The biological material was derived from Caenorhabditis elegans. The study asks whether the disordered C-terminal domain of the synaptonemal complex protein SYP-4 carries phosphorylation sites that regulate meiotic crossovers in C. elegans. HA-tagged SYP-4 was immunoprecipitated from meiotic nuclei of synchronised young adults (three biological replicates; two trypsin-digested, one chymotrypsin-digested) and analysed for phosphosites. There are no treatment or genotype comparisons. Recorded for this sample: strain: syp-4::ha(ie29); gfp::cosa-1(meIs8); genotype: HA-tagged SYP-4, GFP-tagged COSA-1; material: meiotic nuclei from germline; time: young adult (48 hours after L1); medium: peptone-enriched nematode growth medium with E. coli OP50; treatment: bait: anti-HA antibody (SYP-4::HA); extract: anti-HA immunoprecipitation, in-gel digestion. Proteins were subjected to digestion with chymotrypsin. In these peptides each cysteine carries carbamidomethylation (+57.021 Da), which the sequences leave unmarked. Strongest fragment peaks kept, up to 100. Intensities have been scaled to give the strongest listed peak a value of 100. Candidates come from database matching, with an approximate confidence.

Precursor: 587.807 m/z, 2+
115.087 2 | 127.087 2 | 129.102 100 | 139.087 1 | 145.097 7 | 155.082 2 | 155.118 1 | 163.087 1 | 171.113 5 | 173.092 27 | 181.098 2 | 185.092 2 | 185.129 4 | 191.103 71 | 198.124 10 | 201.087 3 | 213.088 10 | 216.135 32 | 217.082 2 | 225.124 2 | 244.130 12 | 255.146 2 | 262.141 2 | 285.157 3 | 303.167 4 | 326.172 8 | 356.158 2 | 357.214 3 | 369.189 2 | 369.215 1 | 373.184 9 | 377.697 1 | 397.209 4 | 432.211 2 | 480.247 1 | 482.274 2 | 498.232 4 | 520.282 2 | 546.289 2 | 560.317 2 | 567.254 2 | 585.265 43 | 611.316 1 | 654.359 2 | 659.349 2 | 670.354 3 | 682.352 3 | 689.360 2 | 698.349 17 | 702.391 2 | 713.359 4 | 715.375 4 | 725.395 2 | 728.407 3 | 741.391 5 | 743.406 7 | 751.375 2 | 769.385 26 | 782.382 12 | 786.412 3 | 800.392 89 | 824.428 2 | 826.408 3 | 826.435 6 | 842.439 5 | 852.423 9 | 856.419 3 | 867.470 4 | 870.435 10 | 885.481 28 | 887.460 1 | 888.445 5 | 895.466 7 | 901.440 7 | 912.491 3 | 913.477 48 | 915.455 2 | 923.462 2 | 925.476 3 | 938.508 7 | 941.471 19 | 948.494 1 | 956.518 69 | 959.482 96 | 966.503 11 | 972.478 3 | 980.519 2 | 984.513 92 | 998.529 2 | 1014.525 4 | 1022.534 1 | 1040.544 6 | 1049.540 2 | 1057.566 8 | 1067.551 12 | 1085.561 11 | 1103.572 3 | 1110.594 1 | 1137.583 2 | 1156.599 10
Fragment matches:
- 191.103: y2 +TA
- 262.141: y3 +A
- 743.406: y7
- 959.482: y9 +SE
- 480.247: y9^2
- 216.135: b2 +SK
- 303.167: b3 +S
- 432.211: b4 +E
- 800.392: b7 +RPD
- 913.477: b8 +L
- 984.513: b9 +A
- 1085.561: b10 +T
- 173.092: y2-H2O
- 244.130: y3-H2O
- 357.214: y4-H2O
- 725.395: y7-H2O
- 941.471: y9-H2O
- 198.124: b2-H2O
- 285.157: b3-H2O
- 782.382: b7-H2O
- 895.466: b8-H2O
- 966.503: b9-H2O
- 1067.551: b10-H2O
- 885.481: a8
- 956.518: a9
- 1057.566: a10
- 185.092: int PD-CO
- 185.129: int LA
- 213.088: int PD
- 217.082: int SE
- 326.172: int PDL
- 369.189: int RPD
- 373.184: int SER
- 397.209: int PDLA
- 482.274: int RPDL
- 498.232: int ERPD
Match: SKSERPDLATA
Confidence: 0.99
PTMs: none; Formula: C48H83N15O19; Monoisotopic mass: 1173.5990 Da; Share of listed intensity explained: 66%; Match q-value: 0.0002; Protein's organism: Caenorhabditis elegans; Specificity: one end was not made by the enzyme; Residues the ladder does not order: S1-K2, R5-D7